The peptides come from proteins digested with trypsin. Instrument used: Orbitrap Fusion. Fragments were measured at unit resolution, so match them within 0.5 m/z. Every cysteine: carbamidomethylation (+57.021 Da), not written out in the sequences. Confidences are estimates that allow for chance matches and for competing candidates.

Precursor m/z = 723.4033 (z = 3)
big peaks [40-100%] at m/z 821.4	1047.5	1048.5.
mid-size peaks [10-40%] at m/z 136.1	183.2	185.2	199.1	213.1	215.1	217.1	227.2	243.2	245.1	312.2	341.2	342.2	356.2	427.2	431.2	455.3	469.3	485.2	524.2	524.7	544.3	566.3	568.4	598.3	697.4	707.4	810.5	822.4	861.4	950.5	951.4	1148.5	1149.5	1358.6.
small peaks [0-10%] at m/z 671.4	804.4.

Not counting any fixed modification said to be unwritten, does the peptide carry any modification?
The answer is no.

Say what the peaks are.
431.2 y3, 544.3 y4, 707.4 y5, 821.4 y6, 950.5 y7, 1047.5 y8, 524.2 y8++, 1148.5 y9, 1358.6 y11, 213.1 b2, 342.2 b3, 455.3 b4, 568.4 b5, 697.4 b6, 810.5 b7, 185.2 a2, 427.2 a4, 136.1 imm(Y), 822.4 y6 isotope, 951.4 y7 isotope, 1048.5 y8 isotope, 1149.5 y9 isotope

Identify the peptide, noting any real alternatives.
{"IVELLELPITPENYLQQR": "99%"}